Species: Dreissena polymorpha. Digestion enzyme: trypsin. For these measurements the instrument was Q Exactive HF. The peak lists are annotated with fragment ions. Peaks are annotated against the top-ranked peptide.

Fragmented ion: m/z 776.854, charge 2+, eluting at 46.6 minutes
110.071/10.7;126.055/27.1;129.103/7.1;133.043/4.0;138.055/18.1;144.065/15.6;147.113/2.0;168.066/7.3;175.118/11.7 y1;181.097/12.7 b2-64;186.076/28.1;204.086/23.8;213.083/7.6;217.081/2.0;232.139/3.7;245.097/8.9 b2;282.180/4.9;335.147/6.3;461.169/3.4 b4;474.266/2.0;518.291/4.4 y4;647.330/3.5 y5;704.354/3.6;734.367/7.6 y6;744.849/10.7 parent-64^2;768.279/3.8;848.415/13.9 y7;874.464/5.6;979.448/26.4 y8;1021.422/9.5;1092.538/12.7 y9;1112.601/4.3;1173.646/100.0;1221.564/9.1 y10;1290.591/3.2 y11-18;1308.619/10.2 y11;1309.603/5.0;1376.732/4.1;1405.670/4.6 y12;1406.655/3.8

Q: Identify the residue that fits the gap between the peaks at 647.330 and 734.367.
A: The spacing of 87.037 matches serine (S), whose residue mass is 87.032.

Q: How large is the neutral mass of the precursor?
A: 1551.693 Da [(m/z − 1.00728) × 2].

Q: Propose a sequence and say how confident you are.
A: M(ox)PSEIMNSELTER
Est. probability: 99%